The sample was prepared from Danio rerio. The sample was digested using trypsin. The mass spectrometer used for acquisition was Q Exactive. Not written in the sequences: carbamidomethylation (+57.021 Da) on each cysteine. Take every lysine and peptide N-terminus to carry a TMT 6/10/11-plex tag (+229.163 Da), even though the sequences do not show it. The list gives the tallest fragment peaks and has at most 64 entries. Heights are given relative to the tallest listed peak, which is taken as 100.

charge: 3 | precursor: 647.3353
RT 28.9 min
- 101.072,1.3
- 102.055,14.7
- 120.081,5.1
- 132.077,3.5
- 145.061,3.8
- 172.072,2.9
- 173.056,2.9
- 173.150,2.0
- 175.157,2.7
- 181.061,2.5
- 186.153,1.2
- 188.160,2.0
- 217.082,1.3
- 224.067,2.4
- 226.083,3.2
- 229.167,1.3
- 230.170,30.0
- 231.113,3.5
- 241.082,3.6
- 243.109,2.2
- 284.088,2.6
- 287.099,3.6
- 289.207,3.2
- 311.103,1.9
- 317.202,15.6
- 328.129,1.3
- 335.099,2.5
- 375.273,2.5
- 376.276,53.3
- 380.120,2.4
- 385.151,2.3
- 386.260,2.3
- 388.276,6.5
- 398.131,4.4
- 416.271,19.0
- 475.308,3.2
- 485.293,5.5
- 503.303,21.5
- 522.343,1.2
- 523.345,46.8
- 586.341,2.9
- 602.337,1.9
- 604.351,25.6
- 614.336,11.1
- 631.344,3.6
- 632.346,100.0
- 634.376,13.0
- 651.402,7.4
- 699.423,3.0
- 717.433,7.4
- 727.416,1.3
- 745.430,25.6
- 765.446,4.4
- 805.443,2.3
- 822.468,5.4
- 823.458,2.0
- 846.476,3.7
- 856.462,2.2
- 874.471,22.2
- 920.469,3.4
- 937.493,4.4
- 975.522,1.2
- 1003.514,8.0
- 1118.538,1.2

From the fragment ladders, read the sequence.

Precursor m/z 647.3353 at 3+ works out to 1938.984 Da neutral mass.

Here is the y series, read from the C-terminus and starting from water plus a proton (19.018):
y1 376.276: +357.258 = K(+229.16)
y2 523.345: +147.069 = F
y3 651.402: +128.057 = Q
y4 765.446: +114.044 = N
y5 822.468: +57.022 = G
y6 937.493: +115.025 = a mass that would fit D
Final y -> MH+: 1002.50 = a gap (residues unknown)

b series | from N-terminus | start H+ (1.007):
b1 317.202: +316.195 = S with the terminal +229.16
b2 416.271: +99.069 = V
b3 503.303: +87.032 = S
b4 632.346: +129.043 = E
b5 745.430: +113.084 = L/I
b6 874.471: +129.041 = E
b7 1003.514: +129.043 = E
b8 1118.538: +115.024 = a mass that would fit D

So far the sequence reads SVSELEE[115.024]GNQFK, with masses in place of the unread parts. Mass does not tell L from I, so L stands for either.

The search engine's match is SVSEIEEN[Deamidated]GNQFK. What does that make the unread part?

Gap 115.024 -> N[Deamidated] (115.027)
The whole peptide comes to 1938.994 Da, against 1938.984 measured.

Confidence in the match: 99%
Assigned peaks:
  376.276 y1
  523.345 y2
  651.402 y3
  765.446 y4
  822.468 y5
  937.493 y6
  317.202 b1
  416.271 b2
  503.303 b3
  632.346 b4
  745.430 b5
  874.471 b6
  1003.514 b7
  1118.538 b8
  634.376 y3-NH3
  805.443 y5-NH3
  920.469 y6-NH3
  485.293 b3-H2O
  614.336 b4-H2O
  727.416 b5-H2O
  856.462 b6-H2O
  289.207 a1
  388.276 a2
  475.308 a3
  604.351 a4
  717.433 a5
  846.476 a6
  975.522 a7
  145.061 int N[Deamidated]G-CO
  172.072 int GN
  173.056 int N[Deamidated]G
  217.082 int SE
  243.109 int NQ
  287.099 int N[Deamidated]GN
  101.072 imm(Q)
  102.055 imm(E)
  120.081 imm(F)
  230.170 cleaved tag